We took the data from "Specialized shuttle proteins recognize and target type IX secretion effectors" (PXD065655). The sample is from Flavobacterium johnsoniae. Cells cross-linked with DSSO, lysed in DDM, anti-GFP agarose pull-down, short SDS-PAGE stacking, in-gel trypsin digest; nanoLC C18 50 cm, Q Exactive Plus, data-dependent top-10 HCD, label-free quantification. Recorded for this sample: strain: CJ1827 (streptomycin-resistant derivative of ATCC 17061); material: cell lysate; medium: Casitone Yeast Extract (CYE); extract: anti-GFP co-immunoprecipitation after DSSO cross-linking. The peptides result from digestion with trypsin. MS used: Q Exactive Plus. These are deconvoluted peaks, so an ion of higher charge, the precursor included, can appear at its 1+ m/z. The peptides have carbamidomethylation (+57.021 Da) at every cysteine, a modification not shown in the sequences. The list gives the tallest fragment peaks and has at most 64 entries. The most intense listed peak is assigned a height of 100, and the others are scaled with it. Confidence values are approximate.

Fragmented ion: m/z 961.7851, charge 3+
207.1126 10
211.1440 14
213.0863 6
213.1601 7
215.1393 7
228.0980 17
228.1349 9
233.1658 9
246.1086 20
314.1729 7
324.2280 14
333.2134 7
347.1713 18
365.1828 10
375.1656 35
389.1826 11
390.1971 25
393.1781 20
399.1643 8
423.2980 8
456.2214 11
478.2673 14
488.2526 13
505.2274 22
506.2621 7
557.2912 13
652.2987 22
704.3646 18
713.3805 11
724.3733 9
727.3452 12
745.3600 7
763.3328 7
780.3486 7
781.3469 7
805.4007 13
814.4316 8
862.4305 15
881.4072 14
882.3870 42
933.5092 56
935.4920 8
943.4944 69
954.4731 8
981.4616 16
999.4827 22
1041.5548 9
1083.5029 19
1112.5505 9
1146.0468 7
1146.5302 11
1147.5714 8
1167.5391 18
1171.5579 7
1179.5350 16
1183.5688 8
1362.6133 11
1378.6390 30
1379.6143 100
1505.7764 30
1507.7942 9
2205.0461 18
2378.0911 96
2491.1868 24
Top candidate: TGSFISSTFYGDKLPDWVTEFN[Deamidated]NEK
How sure: fairly confident, 95%
Modified residues: deamidation on N22 | Error: +1.7 ppm | Matched intensity: 47% | Bonds covered: 12 of 24 | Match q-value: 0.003 | Source protein: Predicted pyrophosphatase or phosphodiesterase, AlkP superfamily (SAMN05444388_102662, A0A1M5JRF8)
Ion assignments: 211.1440 [internal-LP] | 213.0863 [internal-PD] | 228.0980 [b3-H2O] | 246.1086 [b3] | 365.1828 [a4] | 375.1656 [b4-H2O] | 390.1971 [y3] | 393.1781 [b4] | 478.2673 [a5] | 488.2526 [b5-H2O] | 505.2274 [y4] | 506.2621 [b5] | 652.2987 [y5] | 763.3328 [y6-H2O] | 781.3469 [y6] | 882.3870 [y7] | 981.4616 [y8] | 1146.0468 [y19²⁺] | 1167.5391 [y9] | 1379.6143 [y11] | 2378.0911 [y20] | 2491.1868 [y21]